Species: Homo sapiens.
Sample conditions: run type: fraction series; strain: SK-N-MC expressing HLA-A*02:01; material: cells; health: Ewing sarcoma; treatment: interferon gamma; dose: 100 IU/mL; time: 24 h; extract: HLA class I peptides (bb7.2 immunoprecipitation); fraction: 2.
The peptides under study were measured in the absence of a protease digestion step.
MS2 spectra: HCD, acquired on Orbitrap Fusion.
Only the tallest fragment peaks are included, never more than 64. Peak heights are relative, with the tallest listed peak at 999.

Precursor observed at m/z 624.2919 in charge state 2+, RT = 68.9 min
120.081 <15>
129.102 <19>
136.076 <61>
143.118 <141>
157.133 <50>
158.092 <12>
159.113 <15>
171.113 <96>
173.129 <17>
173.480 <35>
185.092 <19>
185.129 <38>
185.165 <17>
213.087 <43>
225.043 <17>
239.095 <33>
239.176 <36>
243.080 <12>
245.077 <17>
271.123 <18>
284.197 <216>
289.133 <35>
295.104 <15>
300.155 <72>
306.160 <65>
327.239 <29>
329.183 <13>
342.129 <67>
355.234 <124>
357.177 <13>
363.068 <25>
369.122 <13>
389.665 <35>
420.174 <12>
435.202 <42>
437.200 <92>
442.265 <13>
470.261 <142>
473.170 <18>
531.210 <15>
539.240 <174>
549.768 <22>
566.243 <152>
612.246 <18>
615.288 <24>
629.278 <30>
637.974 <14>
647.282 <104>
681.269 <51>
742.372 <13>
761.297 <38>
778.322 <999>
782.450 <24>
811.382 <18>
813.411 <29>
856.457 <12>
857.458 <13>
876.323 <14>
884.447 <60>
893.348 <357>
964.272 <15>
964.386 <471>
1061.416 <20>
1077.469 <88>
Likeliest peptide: GLIADPDEMRM
How sure: 99%
Other contenders: -
Modifications: none; Matched intensity: 82%; Bonds covered: 9 of 10; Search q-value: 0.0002; Protein: Protein fem-1 homolog C (FEM1C, Q96JP0); Precursor neutral mass: 1246.569 Da; Order not fixed by the main ion series: G1-L2
Fragment assignments:
120.081 <15> (unknown)
129.102 <19> (unknown)
136.076 <61> (unknown)
143.118 <141> (a2)
157.133 <50> (int. IA-CO)
158.092 <12> (unknown)
159.113 <15> (unknown)
171.113 <96> (b2)
173.129 <17> (unknown)
173.480 <35> (unknown)
185.092 <19> (int. DP-CO)
185.129 <38> (int. IA)
185.165 <17> (unknown)
213.087 <43> (int. DP)
225.043 <17> (unknown)
239.095 <33> (unknown)
239.176 <36> (unknown)
243.080 <12> (unknown)
245.077 <17> (int. DE)
271.123 <18> (unknown)
284.197 <216> (b3)
289.133 <35> (y2-NH3)
295.104 <15> (unknown)
300.155 <72> (int. IAD)
306.160 <65> (y2)
327.239 <29> (a4)
329.183 <13> (unknown)
342.129 <67> (int. PDE)
355.234 <124> (b4)
357.177 <13> (unknown)
363.068 <25> (unknown)
369.122 <13> (unknown)
389.665 <35> (y6^2+)
420.174 <12> (y3-NH3)
435.202 <42> (unknown)
437.200 <92> (y3)
442.265 <13> (a5)
470.261 <142> (b5)
473.170 <18> (int. PDEM)
531.210 <15> (unknown)
539.240 <174> (y9^2+)
549.768 <22> (b10^2+)
566.243 <152> (y4)
612.246 <18> (unknown)
615.288 <24> (prec-H2O^2+)
629.278 <30> (unknown)
637.974 <14> (unknown)
647.282 <104> (unknown)
681.269 <51> (y5)
742.372 <13> (unknown)
761.297 <38> (y6-NH3)
778.322 <999> (y6)
782.450 <24> (unknown)
811.382 <18> (b8)
813.411 <29> (unknown)
856.457 <12> (unknown)
857.458 <13> (unknown)
876.323 <14> (y7-NH3)
884.447 <60> (unknown)
893.348 <357> (y7)
964.272 <15> (unknown)
964.386 <471> (y8)
1061.416 <20> (unknown)
1077.469 <88> (y9)